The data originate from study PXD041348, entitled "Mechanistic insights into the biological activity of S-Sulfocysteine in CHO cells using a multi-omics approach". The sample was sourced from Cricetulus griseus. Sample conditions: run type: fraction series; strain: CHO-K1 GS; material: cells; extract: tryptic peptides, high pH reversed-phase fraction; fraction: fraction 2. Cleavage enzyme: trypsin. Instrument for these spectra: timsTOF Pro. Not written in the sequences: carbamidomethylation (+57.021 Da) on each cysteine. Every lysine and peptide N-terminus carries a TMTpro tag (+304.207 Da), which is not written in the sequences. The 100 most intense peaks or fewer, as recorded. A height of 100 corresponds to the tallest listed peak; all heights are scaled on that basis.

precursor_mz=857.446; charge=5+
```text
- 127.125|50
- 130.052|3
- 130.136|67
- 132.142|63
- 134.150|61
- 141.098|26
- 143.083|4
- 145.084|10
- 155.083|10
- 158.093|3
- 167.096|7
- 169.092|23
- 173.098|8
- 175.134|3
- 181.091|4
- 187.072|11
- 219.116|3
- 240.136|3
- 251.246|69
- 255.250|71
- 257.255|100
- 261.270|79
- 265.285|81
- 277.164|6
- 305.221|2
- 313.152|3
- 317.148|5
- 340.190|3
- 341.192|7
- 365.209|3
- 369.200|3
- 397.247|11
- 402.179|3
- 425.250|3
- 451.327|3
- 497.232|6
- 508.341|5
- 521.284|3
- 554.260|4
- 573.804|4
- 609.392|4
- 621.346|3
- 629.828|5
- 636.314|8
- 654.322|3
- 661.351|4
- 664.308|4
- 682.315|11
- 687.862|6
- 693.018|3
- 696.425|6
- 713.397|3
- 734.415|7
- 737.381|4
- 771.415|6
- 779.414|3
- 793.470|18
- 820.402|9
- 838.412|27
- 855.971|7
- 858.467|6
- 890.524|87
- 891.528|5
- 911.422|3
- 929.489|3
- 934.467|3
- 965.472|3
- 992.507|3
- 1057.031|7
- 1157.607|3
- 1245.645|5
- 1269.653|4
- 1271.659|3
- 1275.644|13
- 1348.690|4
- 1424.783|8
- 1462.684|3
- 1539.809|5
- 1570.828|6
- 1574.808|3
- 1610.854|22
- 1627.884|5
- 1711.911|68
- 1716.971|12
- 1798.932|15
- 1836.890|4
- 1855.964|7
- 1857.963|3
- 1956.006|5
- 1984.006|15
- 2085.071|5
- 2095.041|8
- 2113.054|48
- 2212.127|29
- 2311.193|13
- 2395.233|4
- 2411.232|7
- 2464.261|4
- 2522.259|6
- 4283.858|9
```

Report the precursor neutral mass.
Multiplying (m/z − 1.00728) by 5 gives a neutral mass of 4282.194 Da.

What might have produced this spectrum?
{"SEDTTPGKDATSGQEVVTAGATPAAAGEGQPPSTGK": "99%"}

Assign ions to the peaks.
127.125 -> reporter, 130.136 -> reporter, 132.142 -> reporter, 134.150 -> reporter, 240.136 -> internal PAA, 317.148 -> internal ATSG, 397.247 -> y5++, 451.327 -> y1+, 497.232 -> internal PAAAGE, 508.341 -> y2+, 521.284 -> b2+, 609.392 -> y3+, 636.314 -> b3+, 696.425 -> y4+, 793.470 -> y5+, 820.402 -> b5-H2O+, 838.412 -> b5+, 890.524 -> y6+, 891.528 -> y6+ isotope, 992.507 -> b14++, 1057.031 -> b15++, 1424.783 -> b8+, 1539.809 -> b9+, 1610.854 -> b10+, 1711.911 -> b11+, 1798.932 -> b12+, 1855.964 -> b13+, 1956.006 -> y19-NH3+, 1984.006 -> b14+, 2085.071 -> a15+, 2095.041 -> b15-H2O+, 2113.054 -> b15+, 2212.127 -> b16+, 2311.193 -> b17+, 2395.233 -> b18-NH3+, 2411.232 -> y23-NH3+, 2522.259 -> b20-H2O+

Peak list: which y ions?
y1, y2, y3, y4, y5 and y6.

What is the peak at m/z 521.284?
The identity of the m/z 521.284 peak is b2+: the first 2 residues (SE), charge 1+.